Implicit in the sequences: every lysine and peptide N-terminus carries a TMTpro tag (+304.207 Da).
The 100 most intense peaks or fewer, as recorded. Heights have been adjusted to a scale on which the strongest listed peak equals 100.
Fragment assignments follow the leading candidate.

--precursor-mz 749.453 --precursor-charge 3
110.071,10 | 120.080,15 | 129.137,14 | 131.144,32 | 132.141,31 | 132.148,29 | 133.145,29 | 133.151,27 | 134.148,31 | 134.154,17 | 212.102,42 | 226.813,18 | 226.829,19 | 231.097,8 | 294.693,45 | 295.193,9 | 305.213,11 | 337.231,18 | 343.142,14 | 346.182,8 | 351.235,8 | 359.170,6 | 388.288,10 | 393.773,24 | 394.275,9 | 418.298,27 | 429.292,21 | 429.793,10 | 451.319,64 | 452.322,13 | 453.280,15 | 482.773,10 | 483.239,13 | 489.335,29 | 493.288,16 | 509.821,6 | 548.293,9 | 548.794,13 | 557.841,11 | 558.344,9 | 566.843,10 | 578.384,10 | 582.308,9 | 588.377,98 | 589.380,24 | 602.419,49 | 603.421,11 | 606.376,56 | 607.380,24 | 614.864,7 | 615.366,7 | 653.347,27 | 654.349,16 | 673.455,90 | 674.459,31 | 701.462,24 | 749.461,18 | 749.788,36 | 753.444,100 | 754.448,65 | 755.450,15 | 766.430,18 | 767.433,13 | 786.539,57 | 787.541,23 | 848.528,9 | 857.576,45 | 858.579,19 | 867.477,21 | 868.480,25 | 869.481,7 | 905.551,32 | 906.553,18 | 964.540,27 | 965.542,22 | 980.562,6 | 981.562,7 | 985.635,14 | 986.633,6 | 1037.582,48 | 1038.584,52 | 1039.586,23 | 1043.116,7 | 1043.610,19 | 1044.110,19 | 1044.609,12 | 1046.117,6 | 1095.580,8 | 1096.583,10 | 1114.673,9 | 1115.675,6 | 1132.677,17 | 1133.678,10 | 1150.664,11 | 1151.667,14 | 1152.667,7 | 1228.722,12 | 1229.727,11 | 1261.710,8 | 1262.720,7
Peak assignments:
m/z 110.071: immonium H
m/z 120.080: immonium F
m/z 129.137: tag reporter
m/z 131.144: tag reporter
m/z 132.141: tag reporter
m/z 132.148: tag reporter
m/z 133.145: tag reporter
m/z 133.151: tag reporter
m/z 134.148: tag reporter
m/z 134.154: tag reporter
m/z 294.693: y2^2
m/z 295.193: y2^2 iso1
m/z 305.213: tag ion
m/z 351.235: y3^2
m/z 418.298: b1
m/z 451.319: y1
m/z 452.322: y1 iso1
m/z 453.280: y5^2
m/z 489.335: b2
m/z 509.821: y6^2
m/z 566.843: y8^2
m/z 588.377: y2
m/z 589.380: y2 iso1
m/z 602.419: b3
m/z 603.421: b3 iso1
m/z 673.455: b4
m/z 674.459: b4 iso1
m/z 701.462: y3
m/z 786.539: b5
m/z 787.541: b5 iso1
m/z 848.528: y4
m/z 857.576: b6
m/z 858.579: b6 iso1
m/z 905.551: y5
m/z 906.553: y5 iso1
m/z 985.635: b7
m/z 986.633: b7 iso1
m/z 1114.673: b8
m/z 1115.675: b8 iso1
m/z 1132.677: y8
m/z 1133.678: y8 iso1
m/z 1228.722: b10
m/z 1229.727: b10 iso1
m/z 1261.710: y9
m/z 1262.720: y9 iso1
Candidate: LAIALAQEGGIGFIHK
Conf.: 99%
PTMs: only the fixed ones
Intensity explained: 51%
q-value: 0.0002
Precursor neutral mass: 2245.337 Da
Likely interfering peptide: STIFPNMIGLTIAVHNGR, charge 3, m/z 749.09; its peaks: y3 346.182, y4 483.239, y5 582.308, b3 606.376, y6 653.347, b4 753.444, y7 766.430, y8 867.477, b6 964.540, y9 980.562, y10 1037.582, b7 1095.580, y11 1150.664

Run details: The digest was prepared with trypsin. Spectra were acquired on Orbitrap Fusion Lumos.